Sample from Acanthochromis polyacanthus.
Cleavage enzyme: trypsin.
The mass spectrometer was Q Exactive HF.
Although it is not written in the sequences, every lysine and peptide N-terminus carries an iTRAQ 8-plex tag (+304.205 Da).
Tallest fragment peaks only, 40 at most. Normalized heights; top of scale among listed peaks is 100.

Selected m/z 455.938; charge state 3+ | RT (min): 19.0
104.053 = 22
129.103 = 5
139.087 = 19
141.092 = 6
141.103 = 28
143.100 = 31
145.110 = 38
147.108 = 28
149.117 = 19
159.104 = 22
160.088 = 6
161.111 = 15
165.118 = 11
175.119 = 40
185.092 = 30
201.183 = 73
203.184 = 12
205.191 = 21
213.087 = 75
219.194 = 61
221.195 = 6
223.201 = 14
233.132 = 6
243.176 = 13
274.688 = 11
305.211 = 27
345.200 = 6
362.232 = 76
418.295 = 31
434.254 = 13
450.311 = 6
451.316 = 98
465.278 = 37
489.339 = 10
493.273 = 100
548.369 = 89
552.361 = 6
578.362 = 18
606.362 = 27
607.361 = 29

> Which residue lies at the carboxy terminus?
It is lysine (K).

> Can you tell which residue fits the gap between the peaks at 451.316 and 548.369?
Subtraction gives 97.053, which matches the residue mass of proline (P) (97.053).

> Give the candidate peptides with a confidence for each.
GMLPDPK
ID confidence: good
Other candidates: none

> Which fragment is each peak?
{"104.053": "Imm-M", "185.092": "internal-PD-CO", "213.087": "internal-PD", "274.688": "y2++", "305.211": "tag ion", "362.232": "b1", "451.316": "y1", "465.278": "a2", "493.273": "b2", "548.369": "y2", "578.362": "a3", "606.362": "b3"}

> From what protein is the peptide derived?
ADP/ATP translocase (A0A3Q1G4I1), residues 214 to 220 (not unique: other genes encoding it, 4).